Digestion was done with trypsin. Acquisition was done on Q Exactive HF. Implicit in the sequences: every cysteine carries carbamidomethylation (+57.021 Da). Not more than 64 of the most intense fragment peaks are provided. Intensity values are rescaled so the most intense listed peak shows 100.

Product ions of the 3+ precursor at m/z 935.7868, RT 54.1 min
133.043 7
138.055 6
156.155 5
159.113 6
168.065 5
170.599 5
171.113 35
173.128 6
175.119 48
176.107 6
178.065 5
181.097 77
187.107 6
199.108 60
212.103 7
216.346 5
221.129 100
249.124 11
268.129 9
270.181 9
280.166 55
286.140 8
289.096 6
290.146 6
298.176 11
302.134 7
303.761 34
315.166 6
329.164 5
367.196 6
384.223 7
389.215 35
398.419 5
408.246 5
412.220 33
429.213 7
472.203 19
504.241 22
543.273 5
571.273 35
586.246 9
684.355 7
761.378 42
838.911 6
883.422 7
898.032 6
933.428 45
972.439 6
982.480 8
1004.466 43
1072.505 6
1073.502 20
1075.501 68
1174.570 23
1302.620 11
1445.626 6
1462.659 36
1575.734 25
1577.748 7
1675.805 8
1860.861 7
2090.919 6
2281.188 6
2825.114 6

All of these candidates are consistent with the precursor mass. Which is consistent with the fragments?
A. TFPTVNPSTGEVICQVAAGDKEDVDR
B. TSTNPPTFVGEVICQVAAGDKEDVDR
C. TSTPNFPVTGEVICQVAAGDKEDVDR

The answer is A, TFPTVNPSTGEVICQVAAGDKEDVDR. For the b and y ions, the match counts are 15 for A, 13 for B and 13 for C.

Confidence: 0.99
Fragment assignments: [(133.04, "immonium C(cam)"), (171.11, "internal VA"), (175.12, "y1"), (181.10, "internal PT-H2O"), (199.11, "internal PT"), (212.10, "internal NP"), (221.13, "a2"), (249.12, "b2"), (268.13, "internal PST-H2O"), (280.17, "internal PTV-H2O"), (286.14, "internal PST"), (289.10, "internal CQ"), (290.15, "y2"), (298.18, "internal PTV"), (315.17, "internal TVN"), (389.22, "y3"), (412.22, "internal PTVN"), (429.21, "b4-H2O"), (472.20, "internal PSTGE"), (504.24, "y4"), (571.27, "internal PSTGEV"), (761.38, "y6"), (933.43, "y8"), (1004.47, "y9"), (1073.50, "y20++"), (1075.50, "y10"), (1174.57, "y11"), (1302.62, "y12"), (1445.63, "y13-NH3"), (1462.66, "y13"), (1575.73, "y14"), (1860.86, "y17")]